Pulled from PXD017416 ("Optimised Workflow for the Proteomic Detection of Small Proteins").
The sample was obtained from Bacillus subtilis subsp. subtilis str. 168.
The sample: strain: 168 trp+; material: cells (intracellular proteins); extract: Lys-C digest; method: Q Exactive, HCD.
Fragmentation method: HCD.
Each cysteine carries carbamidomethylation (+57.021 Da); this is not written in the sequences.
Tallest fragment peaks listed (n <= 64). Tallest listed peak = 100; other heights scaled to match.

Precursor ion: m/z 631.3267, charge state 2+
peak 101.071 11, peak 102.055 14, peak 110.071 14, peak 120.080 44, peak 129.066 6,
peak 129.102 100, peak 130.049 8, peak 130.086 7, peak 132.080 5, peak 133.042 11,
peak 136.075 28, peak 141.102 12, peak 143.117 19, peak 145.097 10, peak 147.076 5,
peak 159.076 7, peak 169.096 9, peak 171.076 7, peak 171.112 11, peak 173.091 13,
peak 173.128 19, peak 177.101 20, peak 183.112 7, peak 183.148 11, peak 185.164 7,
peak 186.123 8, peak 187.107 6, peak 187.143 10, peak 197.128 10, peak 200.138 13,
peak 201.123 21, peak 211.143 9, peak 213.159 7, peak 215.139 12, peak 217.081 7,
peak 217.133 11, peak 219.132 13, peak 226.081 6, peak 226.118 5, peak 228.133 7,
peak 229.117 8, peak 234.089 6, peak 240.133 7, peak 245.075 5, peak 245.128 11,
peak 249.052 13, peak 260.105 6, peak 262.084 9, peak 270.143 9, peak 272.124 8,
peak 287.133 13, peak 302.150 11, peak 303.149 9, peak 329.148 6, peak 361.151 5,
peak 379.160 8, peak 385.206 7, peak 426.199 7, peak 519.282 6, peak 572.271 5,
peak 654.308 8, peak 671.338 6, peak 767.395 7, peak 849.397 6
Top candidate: TANIGDVIVCTV 90%
Modified residues: only the fixed ones | Elemental formula: C53H92N14O19S | Calculated monoisotopic mass: 1260.6384 Da | Precursor mass error: +0.4 ppm | Bonds covered: 6 of 11 | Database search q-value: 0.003 | Protein's organism: Bacillus subtilis | Cleavage: one end was not made by the enzyme | Order not shown by the fragments: T1-A2, I4-D6, I8-V9, T11-V12
Peak assignments:
| m/z | ion |
|---|---|
| 219.132 | y_2 |
| 379.160 | y_3 |
| 173.091 | b_2 |
| 287.133 | b_3 |
| 572.271 | b_6 |
| 671.338 | b_7 |
| 201.123 | y_2-H2O |
| 361.151 | y_3-H2O |
| 654.308 | b_7-NH3 |
| 767.395 | b_8-NH3 |
| 145.097 | a_2 |
| 133.042 | imm. C(cam) |